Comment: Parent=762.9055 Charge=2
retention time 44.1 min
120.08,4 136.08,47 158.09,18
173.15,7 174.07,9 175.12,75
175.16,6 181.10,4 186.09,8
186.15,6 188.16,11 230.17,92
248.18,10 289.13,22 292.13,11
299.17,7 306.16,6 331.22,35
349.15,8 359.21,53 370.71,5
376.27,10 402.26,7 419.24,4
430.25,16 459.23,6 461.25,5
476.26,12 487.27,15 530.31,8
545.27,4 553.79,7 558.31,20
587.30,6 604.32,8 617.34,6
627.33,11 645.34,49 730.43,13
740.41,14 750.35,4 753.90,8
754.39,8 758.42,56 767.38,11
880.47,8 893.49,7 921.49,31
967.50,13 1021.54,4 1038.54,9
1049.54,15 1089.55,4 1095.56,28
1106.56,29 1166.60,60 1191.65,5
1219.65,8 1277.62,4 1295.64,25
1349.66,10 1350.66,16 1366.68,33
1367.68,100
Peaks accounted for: y1 +R = 175.12 | y2 +M = 306.16 | y3 +L = 419.24 | y4 +G = 476.26 | y5 +Q = 604.32 | y6 +Y = 767.38 | y7 +L = 880.47 | y8 +S = 967.50 | y9 +A = 1038.54 | y10 +G = 1095.56 | y11 +A = 1166.60 | b1 +[+229.1629]-E = 359.21 | b2 +A = 430.25 | b3 +G = 487.27 | b4 +A = 558.31 | b5 +S = 645.34 | b6 +L = 758.42 | b7 +Y = 921.49 | b8 +Q = 1049.54 | b9 +G = 1106.56 | b10 +L = 1219.65 | y1-17 = 158.09 | y2-17 = 289.13 | y4-17 = 459.23 | y5-17 = 587.30 | y6-17 = 750.35 | b5-18 = 627.33 | b6-18 = 740.41 | a1 = 331.22 | a4 = 530.31 | a5 = 617.34 | a6 = 730.43 | a7 = 893.49 | a10 = 1191.65 | parent-18^2 = 753.90 | parent-17^2 = 754.39 | int QG = 186.09 | int YQ = 292.13 | int QGL = 299.17 | int YQG = 349.15 | imm Y = 136.08 | tag ion = 230.17
Plausible peptides:
1. [+229.1629]-EAGASLYQGLMR (prob. 99%)
Formula: C63[13C]4H110N17[15N]O20S; Precursor mass error: -0.3 ppm; Bond coverage: 11 of 11; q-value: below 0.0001; Protein: Piezo-type mechanosensitive ion channel component 1 (PIEZO1, Q92508); Protein positions: 1632-1643; Organism: Homo sapiens; Order not shown by the fragments: none

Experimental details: Species of origin: Homo sapiens. Conditions of this sample: strain: SaOS-2; material: osteosarcoma cells; tmt mix: MST4 overexpression and empty vector control, three replicates each. The enzyme used for digestion was trypsin. The spectra come from Orbitrap Fusion, and fragmentation was by HCD.